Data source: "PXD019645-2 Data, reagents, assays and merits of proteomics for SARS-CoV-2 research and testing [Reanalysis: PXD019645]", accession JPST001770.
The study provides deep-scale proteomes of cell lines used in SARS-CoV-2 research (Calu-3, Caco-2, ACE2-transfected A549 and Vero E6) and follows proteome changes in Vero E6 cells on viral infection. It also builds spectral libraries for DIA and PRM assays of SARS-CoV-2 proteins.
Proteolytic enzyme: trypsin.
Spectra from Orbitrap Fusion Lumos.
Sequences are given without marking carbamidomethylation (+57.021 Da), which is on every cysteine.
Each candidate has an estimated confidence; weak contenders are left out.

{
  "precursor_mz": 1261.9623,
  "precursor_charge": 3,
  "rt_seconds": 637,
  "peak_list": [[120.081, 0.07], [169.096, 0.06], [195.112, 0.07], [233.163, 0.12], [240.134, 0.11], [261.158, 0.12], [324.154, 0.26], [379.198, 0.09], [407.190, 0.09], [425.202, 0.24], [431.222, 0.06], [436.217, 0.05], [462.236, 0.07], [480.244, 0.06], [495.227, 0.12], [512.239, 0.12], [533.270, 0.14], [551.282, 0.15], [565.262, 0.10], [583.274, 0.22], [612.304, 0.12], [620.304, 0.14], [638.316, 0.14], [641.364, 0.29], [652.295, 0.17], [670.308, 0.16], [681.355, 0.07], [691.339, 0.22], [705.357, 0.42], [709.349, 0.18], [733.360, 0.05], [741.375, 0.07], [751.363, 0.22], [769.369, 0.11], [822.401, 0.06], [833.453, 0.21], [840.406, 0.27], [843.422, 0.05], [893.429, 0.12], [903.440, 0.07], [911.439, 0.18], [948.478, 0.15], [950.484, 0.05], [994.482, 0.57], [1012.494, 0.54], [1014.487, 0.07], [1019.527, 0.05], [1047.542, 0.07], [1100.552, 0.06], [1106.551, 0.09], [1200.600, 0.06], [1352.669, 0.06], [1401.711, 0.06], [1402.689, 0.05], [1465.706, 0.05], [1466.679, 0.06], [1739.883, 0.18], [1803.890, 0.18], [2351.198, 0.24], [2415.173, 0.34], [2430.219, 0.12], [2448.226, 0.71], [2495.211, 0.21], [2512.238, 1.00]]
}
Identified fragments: y4 = 495.23 | y6 +PL = 705.36 | y7 +K = 833.45 | y8 +D = 948.48 | y9 +A = 1019.53 | y10 +S = 1106.55 | y14 = 1465.71 | y14^2+ = 733.36 | y18 = 1803.89 | y25 = 2415.17 | y26 +P = 2512.24 | b2 +IF = 261.16 | b8 = 843.42 | b11 +SVA = 1100.55 | y4-64 = 431.22 | y6-64 = 641.36 | y18-64 = 1739.88 | y18-18^2+ = 893.43 | y26-64 = 2448.23 | y26-17 = 2495.21 | a2 = 233.16 | internal-APA = 240.13 | internal-PPE = 324.15 | internal-PPPS = 379.20 | internal-PPET = 425.20 | internal-PPPST = 480.24 | internal-PPPSTA = 551.28 | internal-PPETSA = 583.27 | imm F = 120.08
Shortlist:
  IFPPETSASVAATPPPSTASAPAAVNSSASADKPLSNM[+15.9949]K (0.90)
Calculated mass: 3782.8673 Da
Mass error: -0.6 ppm
Matched intensity: 55%
Cleavages seen: 13 of 38
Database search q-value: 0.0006
Residues whose order the peaks leave open: I1-F2, P3-A8, S9-A11, A12-T13, P15-A21, P22-V25, N26-A29, P34-L35, S36-K39